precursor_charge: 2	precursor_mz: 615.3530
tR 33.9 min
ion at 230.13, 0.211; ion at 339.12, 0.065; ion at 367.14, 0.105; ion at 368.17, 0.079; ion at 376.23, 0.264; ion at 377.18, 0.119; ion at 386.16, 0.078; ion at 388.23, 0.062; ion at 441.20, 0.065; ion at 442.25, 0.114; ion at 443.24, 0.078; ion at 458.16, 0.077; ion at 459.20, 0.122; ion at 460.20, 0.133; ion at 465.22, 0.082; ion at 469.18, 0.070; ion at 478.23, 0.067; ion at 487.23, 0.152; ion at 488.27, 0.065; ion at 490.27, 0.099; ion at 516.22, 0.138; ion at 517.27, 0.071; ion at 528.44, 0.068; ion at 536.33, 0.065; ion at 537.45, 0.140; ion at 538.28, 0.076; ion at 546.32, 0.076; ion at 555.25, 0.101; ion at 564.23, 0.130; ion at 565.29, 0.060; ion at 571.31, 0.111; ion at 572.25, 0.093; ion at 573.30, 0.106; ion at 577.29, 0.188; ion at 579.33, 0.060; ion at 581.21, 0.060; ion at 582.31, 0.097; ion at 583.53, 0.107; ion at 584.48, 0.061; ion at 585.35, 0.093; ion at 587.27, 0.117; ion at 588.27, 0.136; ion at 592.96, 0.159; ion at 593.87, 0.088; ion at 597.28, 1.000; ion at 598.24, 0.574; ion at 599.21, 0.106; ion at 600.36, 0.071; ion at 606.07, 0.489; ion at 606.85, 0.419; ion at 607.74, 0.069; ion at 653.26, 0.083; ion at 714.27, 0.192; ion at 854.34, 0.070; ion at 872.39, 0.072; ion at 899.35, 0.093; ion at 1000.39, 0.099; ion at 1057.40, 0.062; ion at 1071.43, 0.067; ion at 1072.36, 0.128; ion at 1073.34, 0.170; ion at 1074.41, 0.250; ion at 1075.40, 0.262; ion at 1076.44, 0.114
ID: (tmt)-TGQHSNK(tmt)
Confidence: 0.98
Chemical formula: C46[13C]8H90N14[15N]2O16
Precursor error: -1.2 ppm
Intensity explained: 19%
Precursor neutral mass: 1228.691 Da
Stretches of unproven order: none
Identified fragments: 376.23 [y1], 490.27 [y2], 577.29 [y3], 714.27 [y4], 899.35 [y6], 388.23 [b2], 516.22 [b3], 653.26 [b4], 854.34 [b6], 606.07 [parent-H2O 2+]

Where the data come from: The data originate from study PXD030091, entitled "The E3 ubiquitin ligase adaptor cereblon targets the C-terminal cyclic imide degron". Organisms in this study: Homo sapiens and Bos taurus. The study maps C-terminal cyclic imide post-translational modifications in proteins and tests whether the E3 ligase adaptor cereblon recognises them as degrons. Proteomes of tissues (red blood cells, bovine lens) and human cell lines were profiled by TMT-labelled quantitative proteomics to see how cereblon regulates these modifications globally. Sample conditions: strain: MM.1S; material: cells. Digest: trypsin. The measurements used Orbitrap Fusion Lumos as the mass spectrometer and CID for fragmentation. Fragment tolerance: 0.5 m/z.